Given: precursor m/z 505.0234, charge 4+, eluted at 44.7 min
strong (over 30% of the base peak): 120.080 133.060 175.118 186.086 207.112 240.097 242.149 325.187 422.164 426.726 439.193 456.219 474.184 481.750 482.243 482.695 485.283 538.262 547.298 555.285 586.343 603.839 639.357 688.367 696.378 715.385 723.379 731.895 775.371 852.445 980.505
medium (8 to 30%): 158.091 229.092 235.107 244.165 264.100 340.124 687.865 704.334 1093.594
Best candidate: VNNAGVANALIQHEWRPK
How sure: near certain, 99%
Could also be: none found
Modified residues: none
Elemental formula: C89H141N29O25
Error: -0.4 ppm
Explained intensity: 65%
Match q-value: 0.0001
Observed mass: 2016.064 Da
Fragment matches: internal-NA-CO = 158.091, internal-NA = 186.086, internal-NN = 229.092, internal-IQ = 242.149, y_2 = 244.165, y_6^2+ = 426.726, b_5-NH3 = 439.193, b_5 = 456.219, y_7-H2O^2+ = 481.750, y_7-NH3^2+ = 482.243, b_6-NH3 = 538.262, y_8^2+ = 547.298, b_6 = 555.285, y_4 = 586.343, y_9^2+ = 603.839, y_10^2+ = 639.357, y_11-NH3^2+ = 687.865, y_11-NH3^2+ isotope = 688.367, y_11^2+ = 696.378, y_5 = 715.385, y_12-NH3^2+ = 723.379, y_12^2+ = 731.895, y_6 = 852.445, y_7 = 980.505, y_8 = 1093.594

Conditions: This one is from Arabidopsis thaliana. GFP-Trap immunoprecipitation followed by mass spectrometry was used to identify proteins interacting with the GYF1 protein, which regulates FLC mRNA decay and translation and thereby flowering time in Arabidopsis. One-week-old gyf-1 seedlings complemented with pGYF1-GYF1-GFP were compared with wild-type seedlings lacking the GFP fusion, which served as a background control. Sample conditions: material: seedlings; time: 1 week old; genotype: wild type; treatment: GFP-Trap pull-down; extract: GFP-Trap immunoprecipitate, on-bead digest. Proteins were subjected to digestion with trypsin. Fragmentation: HCD; instrument: Orbitrap Eclipse.